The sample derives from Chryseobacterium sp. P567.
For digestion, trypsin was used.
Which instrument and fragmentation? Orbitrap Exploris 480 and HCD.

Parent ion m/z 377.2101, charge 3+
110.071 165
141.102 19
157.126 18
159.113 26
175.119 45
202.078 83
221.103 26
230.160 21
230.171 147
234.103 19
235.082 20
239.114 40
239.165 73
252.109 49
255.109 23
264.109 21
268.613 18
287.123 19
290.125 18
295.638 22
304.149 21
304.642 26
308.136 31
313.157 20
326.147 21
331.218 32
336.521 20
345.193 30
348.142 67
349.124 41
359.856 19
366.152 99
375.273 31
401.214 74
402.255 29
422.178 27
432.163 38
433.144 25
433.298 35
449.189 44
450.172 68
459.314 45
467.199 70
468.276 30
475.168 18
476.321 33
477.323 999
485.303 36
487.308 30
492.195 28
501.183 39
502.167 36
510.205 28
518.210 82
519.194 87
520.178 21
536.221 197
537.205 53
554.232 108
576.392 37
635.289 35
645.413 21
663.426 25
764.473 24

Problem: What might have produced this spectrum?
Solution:
* NNHTSVTK(tmt) - 90%

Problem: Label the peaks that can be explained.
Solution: 110.07 imm H; 221.10 internal HT-H2O; 230.16 y2-H2O++; 230.17 whole tag; 234.10 b4++; 239.11 internal HT; 239.17 y2++; 252.11 internal NH; 268.61 b5-H2O++; 308.14 internal HTS-H2O; 326.15 internal HTS; 348.14 b3-H2O; 349.12 b3-NH3; 366.15 b3; 449.19 b4-H2O; 450.17 b4-NH3; 459.31 y2-H2O; 467.20 b4; 477.32 y2; 536.22 b5-H2O; 537.21 b5-NH3; 554.23 b5; 576.39 y3; 635.29 b6-H2O; 645.41 y4-H2O; 663.43 y4; 764.47 y5

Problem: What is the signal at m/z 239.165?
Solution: m/z 239.165 represents y2++, namely the last 2 residues (TK), charge 2+.

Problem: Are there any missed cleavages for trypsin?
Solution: It has none.

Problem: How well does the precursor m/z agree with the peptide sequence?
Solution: m/z (calc) = 377.2103; error = -0.5 ppm.